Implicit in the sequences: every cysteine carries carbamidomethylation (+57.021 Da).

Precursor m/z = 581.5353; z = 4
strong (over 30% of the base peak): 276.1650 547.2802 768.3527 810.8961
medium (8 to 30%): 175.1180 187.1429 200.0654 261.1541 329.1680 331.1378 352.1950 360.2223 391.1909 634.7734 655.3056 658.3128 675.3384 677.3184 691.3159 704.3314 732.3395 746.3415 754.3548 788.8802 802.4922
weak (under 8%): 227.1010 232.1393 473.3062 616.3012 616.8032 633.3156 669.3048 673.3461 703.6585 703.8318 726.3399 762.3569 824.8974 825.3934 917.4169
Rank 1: TLHEWLQQHGIPGLQGVDTR with a calcium ion in place of two protons (+37.947 Da); the site is not settled [good]
Protein: Multifunctional protein CAD (CAD, P27708)
Location: 103-122
Protein's organism: Homo sapiens
Measured neutral mass: 2322.112 Da
Fragment annotation: 175.12 (y1+) | 276.17 (y2+) | 391.19 (y3+) | 547.28 (y5+) | 675.34 (y6+) | 703.66 (y18+++) | 352.20 (b3+) | 634.77 (b10++) | 691.32 (b11++) | 768.35 (b13++) | 824.90 (b14++) | 658.31 (y6-NH3+) | 329.17 (y6-H2O++) | 187.14 (a2+) | 825.39 (b14++ iso1)

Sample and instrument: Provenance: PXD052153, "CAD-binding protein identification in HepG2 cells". Species of origin: Homo sapiens. Anti-FLAG M2 agarose pull-down of FLAG-CAD from HepG2 cells, washed in ammonium bicarbonate, on-bead DTT/IAA reduction-alkylation and trypsin digestion, C18 cleanup; LC-MS/MS on Q Exactive. Sample conditions: strain: HepG2; material: cell lysate; genotype: stable expression of FLAG-tagged CAD; treatment: pull-down with bait FLAG-CAD; extract: anti-FLAG M2 affinity purification, on-bead tryptic digest. Proteolysis: trypsin. MS/MS on Q Exactive, fragmentation by HCD.